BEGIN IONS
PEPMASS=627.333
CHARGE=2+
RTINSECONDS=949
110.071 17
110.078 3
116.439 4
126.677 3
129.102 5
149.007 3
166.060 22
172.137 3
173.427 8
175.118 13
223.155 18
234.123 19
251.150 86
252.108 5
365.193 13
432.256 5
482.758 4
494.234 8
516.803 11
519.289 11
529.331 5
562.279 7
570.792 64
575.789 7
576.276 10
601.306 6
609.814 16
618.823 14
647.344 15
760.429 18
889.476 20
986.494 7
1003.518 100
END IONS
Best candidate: LHNELQSGSLR (0.99)
Mods: none
Molecular formula: C52H88N18O18
Backbone bonds with an ion: 8 of 10
Source protein: RRP12-like protein (RRP12, Q5JTH9)
Location: 58-68
Species: Homo sapiens
Marked peaks: 1003.518 y9, 251.150 b2, 570.792 y10++, 889.476 y8, 223.155 a2, 760.429 y7, 110.071 immonium H, 647.344 y6, 618.823 p-NH3++, 365.193 b3, 175.118 y1, 519.289 y5, 494.234 b4, 562.279 y10-NH3++, 986.494 y9-NH3, 252.108 HN internal, 432.256 y4

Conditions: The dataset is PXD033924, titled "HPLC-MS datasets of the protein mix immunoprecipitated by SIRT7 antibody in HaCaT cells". Taxonomy: Homo sapiens. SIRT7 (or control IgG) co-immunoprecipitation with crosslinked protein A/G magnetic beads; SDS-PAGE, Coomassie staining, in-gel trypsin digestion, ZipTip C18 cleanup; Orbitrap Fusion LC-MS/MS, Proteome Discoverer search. Digest: trypsin. MS/MS on Orbitrap Fusion, fragmentation by HCD.